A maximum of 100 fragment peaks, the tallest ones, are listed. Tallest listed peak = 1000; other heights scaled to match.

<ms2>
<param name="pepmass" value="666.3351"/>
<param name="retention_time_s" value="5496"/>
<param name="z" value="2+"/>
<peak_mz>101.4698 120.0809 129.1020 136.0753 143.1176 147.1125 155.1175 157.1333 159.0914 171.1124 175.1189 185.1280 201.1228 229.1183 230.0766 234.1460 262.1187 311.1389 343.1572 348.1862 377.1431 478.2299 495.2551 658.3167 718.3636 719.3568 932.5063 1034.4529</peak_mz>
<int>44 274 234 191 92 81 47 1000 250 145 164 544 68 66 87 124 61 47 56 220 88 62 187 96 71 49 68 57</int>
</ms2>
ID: ALLDNFYFNSK
Confidence in the match: confident
Modifications: none | Molecular formula: C63H90N14O18 | Calculated monoisotopic mass: 1330.6558 Da | Mass error: -0.1 ppm | Intensity explained: 78% | Backbone bonds with an ion: 7 of 10 | Protein: DNA-directed RNA polymerase subunit beta (rpoB, A0A4Y3QKB9)
Marked peaks: 157.1333 is a(2), 185.1280 is b(2), 120.0809 is imm(F), 129.1020 is y(1)-18, 348.1862 is y(3), 136.0753 is imm(Y), 495.2551 is y(4), 234.1460 is y(2), 658.3167 is y(5), 377.1431 is internal DNF, 230.0766 is internal DN, 147.1125 is y(1), 201.1228 is internal LD-28, 229.1183 is internal LD, 478.2299 is y(4)-17, 262.1187 is internal NF, 1034.4529 is y(8), 311.1389 is internal FY

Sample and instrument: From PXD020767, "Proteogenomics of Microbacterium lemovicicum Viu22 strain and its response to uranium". Sample source (organism): Microbacterium sp. LEw-1055. Experimental condition: strain: Viu22. Protein digestion was performed with trypsin. Acquisition instrument: Q Exactive HF.